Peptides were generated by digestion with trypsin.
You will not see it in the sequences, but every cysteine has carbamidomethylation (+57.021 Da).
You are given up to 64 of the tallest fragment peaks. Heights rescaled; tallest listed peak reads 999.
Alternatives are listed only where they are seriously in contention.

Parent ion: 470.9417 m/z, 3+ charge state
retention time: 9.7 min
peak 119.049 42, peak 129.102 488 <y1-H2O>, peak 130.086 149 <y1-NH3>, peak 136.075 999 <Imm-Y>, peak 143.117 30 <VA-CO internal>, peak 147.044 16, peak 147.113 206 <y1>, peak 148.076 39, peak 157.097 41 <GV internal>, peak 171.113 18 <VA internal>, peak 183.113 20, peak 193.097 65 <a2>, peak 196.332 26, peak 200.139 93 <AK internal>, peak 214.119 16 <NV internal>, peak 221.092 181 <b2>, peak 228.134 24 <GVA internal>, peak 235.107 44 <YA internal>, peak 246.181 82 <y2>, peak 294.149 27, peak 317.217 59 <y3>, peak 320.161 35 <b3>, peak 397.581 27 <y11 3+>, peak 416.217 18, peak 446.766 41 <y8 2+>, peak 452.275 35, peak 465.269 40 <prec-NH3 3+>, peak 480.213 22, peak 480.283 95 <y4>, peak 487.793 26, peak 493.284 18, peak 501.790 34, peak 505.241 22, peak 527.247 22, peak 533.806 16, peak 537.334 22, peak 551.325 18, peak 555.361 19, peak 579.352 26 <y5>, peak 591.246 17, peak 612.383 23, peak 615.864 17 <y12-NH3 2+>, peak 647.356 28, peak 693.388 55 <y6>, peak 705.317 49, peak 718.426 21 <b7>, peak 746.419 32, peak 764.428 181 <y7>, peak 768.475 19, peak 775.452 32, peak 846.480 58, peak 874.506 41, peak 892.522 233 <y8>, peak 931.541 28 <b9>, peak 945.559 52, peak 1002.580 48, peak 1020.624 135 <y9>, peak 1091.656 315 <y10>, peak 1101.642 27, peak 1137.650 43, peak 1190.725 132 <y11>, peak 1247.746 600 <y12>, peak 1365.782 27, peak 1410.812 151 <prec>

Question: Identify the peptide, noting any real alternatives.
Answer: YGVAKKANVYAVK, probability 99%